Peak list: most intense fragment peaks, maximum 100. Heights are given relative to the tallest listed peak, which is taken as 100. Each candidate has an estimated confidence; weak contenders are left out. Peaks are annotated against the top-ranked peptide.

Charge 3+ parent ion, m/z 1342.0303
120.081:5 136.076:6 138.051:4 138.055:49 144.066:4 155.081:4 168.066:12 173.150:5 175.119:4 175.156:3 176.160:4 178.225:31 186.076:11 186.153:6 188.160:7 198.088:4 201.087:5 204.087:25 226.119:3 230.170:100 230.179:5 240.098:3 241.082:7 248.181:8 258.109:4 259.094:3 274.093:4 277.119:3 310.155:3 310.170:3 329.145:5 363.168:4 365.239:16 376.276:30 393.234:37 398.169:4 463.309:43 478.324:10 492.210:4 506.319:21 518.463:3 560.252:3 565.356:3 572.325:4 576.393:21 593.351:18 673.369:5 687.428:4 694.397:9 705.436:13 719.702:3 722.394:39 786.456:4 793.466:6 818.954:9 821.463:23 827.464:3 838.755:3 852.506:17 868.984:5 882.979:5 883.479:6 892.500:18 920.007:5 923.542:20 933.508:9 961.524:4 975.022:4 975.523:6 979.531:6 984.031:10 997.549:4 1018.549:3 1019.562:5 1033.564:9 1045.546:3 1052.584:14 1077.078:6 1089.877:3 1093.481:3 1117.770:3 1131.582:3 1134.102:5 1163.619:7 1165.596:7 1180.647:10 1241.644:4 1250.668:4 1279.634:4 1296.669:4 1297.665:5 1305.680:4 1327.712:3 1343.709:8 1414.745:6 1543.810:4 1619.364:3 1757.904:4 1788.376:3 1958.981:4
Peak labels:
m/z 376.276: y1 +K[+229.1629]
m/z 463.309: y2 +S
m/z 576.393: y3 +I
m/z 705.436: y4 +E
m/z 852.506: y5 +F
m/z 923.542: y6 +A
m/z 1052.584: y7 +E
m/z 1180.647: y8 +Q
m/z 1343.709: y9 +Y
m/z 1414.745: y10 +A
m/z 1757.904: y13 +SQQ
m/z 1958.981: y15 +SN
m/z 393.234: b1 +[+229.1629]-Y
m/z 506.319: b2 +L
m/z 593.351: b3 +S
m/z 722.394: b4 +E
m/z 821.463: b5 +V
m/z 892.500: b6 +A
m/z 979.531: b7 +S
m/z 1165.596: b9 +GE
m/z 1279.634: b10 +N
m/z 818.954: b11++ +K[+229.1629]
m/z 882.979: b12++ +Q
m/z 933.508: b13++ +T
m/z 984.031: b14++ +T
m/z 1033.564: b15++ +V
m/z 1077.078: b16++ +S
m/z 1134.102: b17++ +N
m/z 1241.644: b19++ +SQ
m/z 1305.680: b20++ +Q
m/z 687.428: y4-H2O
m/z 1163.619: y8-NH3
m/z 961.524: b7-H2O
m/z 1018.549: b8-H2O
m/z 975.022: b14-H2O++
m/z 975.523: b14-NH3++
m/z 1296.669: b20-H2O++
m/z 365.239: a1
m/z 478.324: a2
m/z 565.356: a3
m/z 694.397: a4
m/z 793.466: a5
m/z 201.087: internal-EA
m/z 240.098: internal-QE-H2O
m/z 258.109: internal-QE
m/z 277.119: internal-FE
m/z 329.145: internal-QEA
m/z 363.168: internal-QAY
m/z 492.210: internal-AYQE
m/z 120.081: F immonium
m/z 136.076: Y immonium
m/z 230.170: cleaved tag
m/z 883.479: b12++ isotope
Top hit: [+229.1629]-YLSEVASGENK[+229.1629]QTTVSNSQQAYQEAFEISK[+229.1629]
Assignment confidence: 0.99
Lower-ranked matches: none
PTMs: a TMT 6/10/11-plex tag on the N-terminus, a TMT 6/10/11-plex tag on K11 and a TMT 6/10/11-plex tag on K30
Molecular formula: C167[13C]12H282N41[15N]3O60
Precursor error: +0.2 ppm
Matched intensity: 68%
Backbone bonds with an ion: 27 of 29
Source protein: 14-3-3 protein beta/alpha (Ywhab, Q9CQV8)
Protein's organism: Mus musculus
Order not shown by the fragments: G8-E9, S18-Q19

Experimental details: The sample is from Mus musculus. Conditions of this sample: strain: mouse embryonic fibroblasts; material: cells; medium: 25 mM glucose medium; extract: Fe-NTA phosphopeptide enrichment; mixed genotypes: IRE1 knockout and IRE1 knockout with IRE1-HA re-expression. Cleavage enzyme: trypsin. MS/MS on Orbitrap Fusion Lumos, fragmentation by HCD.